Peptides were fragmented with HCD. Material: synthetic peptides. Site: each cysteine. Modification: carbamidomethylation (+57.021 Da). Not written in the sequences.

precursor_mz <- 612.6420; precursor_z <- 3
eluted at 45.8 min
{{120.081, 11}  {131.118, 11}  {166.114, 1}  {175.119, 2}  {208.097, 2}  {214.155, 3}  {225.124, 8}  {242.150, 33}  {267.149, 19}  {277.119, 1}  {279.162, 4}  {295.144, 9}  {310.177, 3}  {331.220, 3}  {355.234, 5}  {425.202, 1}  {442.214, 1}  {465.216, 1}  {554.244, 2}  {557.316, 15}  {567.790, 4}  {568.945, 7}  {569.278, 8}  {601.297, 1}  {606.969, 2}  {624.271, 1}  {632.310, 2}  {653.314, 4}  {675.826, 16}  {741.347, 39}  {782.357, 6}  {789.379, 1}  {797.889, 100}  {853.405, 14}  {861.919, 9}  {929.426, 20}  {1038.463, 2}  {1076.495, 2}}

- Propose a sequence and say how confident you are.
  LQIMSEYLWDPERR (near certain, 99%)

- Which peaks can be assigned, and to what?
  166.114 is y2^2, 175.119 is y1, 214.155 is a2, 225.124 is b2-NH3, 242.150 is b2, 279.162 is y4^2, 331.220 is y2, 355.234 is b3, 557.316 is y4, 567.790 is y8^2, 606.969 is precursor-NH3^3, 632.310 is y9^2, 675.826 is y10^2, 741.347 is y11^2, 789.379 is y12-NH3^2, 797.889 is y12^2, 853.405 is y13-NH3^2, 861.919 is y13^2

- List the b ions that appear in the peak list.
  b2 and b3.

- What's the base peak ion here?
  The signal at m/z 797.889 is annotated y12^2: the last 12 residues (IMSEYLWDPERR), charge 2+.

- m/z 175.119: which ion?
  The peak at m/z 175.119 belongs to y1, i.e. the last residue (R), charge 1+.